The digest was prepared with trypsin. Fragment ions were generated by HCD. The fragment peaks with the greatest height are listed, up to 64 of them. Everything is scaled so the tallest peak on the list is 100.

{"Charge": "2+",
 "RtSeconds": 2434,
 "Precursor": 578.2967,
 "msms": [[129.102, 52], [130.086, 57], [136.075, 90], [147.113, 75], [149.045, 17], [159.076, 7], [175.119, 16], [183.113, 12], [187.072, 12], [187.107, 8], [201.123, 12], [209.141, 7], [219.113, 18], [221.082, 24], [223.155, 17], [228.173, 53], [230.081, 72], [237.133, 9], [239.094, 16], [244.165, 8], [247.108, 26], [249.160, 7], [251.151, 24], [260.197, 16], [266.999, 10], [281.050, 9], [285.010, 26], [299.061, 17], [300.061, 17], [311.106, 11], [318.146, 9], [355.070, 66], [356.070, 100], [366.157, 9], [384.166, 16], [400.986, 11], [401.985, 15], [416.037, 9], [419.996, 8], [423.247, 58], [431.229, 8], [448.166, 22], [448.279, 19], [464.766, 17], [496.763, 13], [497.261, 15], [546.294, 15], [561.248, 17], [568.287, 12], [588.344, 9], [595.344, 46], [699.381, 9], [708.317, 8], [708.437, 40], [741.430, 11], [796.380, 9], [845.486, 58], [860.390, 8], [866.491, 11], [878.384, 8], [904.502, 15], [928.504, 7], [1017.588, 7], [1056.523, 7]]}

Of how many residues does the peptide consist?
Residue count: 9.

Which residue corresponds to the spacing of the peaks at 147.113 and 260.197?
Gap 113.084: leucine or isoleucine (L/I), residue mass 113.084.

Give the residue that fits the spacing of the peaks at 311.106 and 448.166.
Gap: 137.060 | Match: histidine (H) | Residue mass: 137.059

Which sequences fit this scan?
YM(ox)HLFSTIK
Estimated confidence: secure, 99%

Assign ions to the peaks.
136.075 [Y immonium], 147.113 [y1], 845.486 [y7], 423.247 [y7^2], 130.086 [y1-NH3], 129.102 [y1-H2O], 595.344 [y5], 247.108 [b2-CH4SO], 448.166 [b3], 448.279 [y4], 464.766 [y8-CH4SO^2], 561.248 [b4], 260.197 [y2], 384.166 [b3-CH4SO], 497.261 [y8^2 13C], 546.294 [prec-CH4SO^2], 496.763 [y8^2], 311.106 [b2], 878.384 [b7-H2O], 708.317 [b5]

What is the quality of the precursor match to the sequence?
With a calculated m/z of 578.2970, the error comes to -0.5 ppm.

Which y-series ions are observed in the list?
y1, y2, y4, y5, y7 and y8.

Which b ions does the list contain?
b2, b3, b4 and b5.

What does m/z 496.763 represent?
The identity of the m/z 496.763 peak is y8^2: the last 8 residues (MHLFSTIK), charge 2+.